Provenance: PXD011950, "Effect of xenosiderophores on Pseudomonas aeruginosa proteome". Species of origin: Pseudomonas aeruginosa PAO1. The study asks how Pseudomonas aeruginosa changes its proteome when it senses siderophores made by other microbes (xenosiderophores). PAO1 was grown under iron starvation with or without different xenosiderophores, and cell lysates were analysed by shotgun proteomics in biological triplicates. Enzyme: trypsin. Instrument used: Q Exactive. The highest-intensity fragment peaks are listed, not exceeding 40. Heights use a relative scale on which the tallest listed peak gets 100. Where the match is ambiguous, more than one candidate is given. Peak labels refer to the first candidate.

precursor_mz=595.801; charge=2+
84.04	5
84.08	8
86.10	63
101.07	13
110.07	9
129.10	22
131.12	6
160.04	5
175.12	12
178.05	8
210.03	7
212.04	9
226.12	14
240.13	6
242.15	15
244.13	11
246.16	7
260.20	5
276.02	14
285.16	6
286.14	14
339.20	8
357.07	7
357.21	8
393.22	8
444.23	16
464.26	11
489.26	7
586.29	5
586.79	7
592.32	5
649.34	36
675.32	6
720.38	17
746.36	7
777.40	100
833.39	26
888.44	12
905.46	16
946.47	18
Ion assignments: {"imm(Q-NH3)": 84.04, "imm(L/I)": 86.10, "imm(Q)": 101.07, "y1": 175.12, "int LQ": 242.15, "y2": 246.16, "b3": 286.14, "y3": 393.22, "y4": 464.26, "precursor-H2O^2": 586.79, "y5": 592.32, "y6": 649.34, "y7": 720.38, "y8": 777.40, "y9-NH3": 888.44, "y9": 905.46}
Call: GDLQGAGQAFAR, probability 99%
Monoisotopic mass: 1189.5840 Da
Share of listed intensity explained: 59%
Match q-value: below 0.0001
Protein match: Cell division coordinator CpoB (cpoB, G3XDB2)
Residues: 204-215
Species: Pseudomonas aeruginosa
Neutral mass: 1189.587 Da
Order not fixed by the main ion series: G1-L3
Looks chimeric with: DKLSAADWQR (2+), giving b2 244.13, b3 357.21, y3 489.26, y5 675.32, y6 746.36, y7 833.39, y8 946.47